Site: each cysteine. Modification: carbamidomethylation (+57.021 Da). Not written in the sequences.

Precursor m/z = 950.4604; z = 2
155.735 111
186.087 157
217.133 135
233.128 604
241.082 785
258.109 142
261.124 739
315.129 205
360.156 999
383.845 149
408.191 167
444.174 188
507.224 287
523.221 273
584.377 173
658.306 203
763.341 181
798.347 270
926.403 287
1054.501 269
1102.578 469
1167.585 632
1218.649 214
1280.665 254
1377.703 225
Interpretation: YPFDFQGAKIITGQEEG (near certain, 98%)
Modifications: none | Precursor error: +0.6 ppm | Explained intensity: 76% | Backbone bonds with an ion: 8 of 16 | Source protein: Ectonucleoside triphosphate diphosphohydrolase 1 (Entpd1, P55772) | Residues: 159-175 | Species: Mus musculus | Order not fixed by the main ion series: Y1-P2, F5-Q6, G7-A8, T12-G17
Labelled peaks: 186.087: int(QG); 233.128: a2; 258.109: int(QE); 261.124: b2; 315.129: int(GQE); 360.156: int(PFD); 408.191: b3; 444.174: y4-H2O; 507.224: int(PFDF); 523.221: b4; 798.347: b6; 926.403: b8; 1054.501: b9; 1102.578: y11; 1167.585: b10; 1280.665: b11; 1377.703: y13

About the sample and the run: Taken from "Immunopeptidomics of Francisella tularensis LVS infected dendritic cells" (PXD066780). The study identifies MHC class II peptides from Francisella tularensis presented by mouse bone marrow-derived dendritic cells infected with the LVS strain or its dsbA deletion mutant, with lipopolysaccharide-stimulated uninfected cells as controls. It also compares the proteomes of in vitro cultured LVS and LVS dsbA mutant bacteria by label-free quantitation. Digestion protocol: none (no protease). Instrument of acquisition: Q Exactive.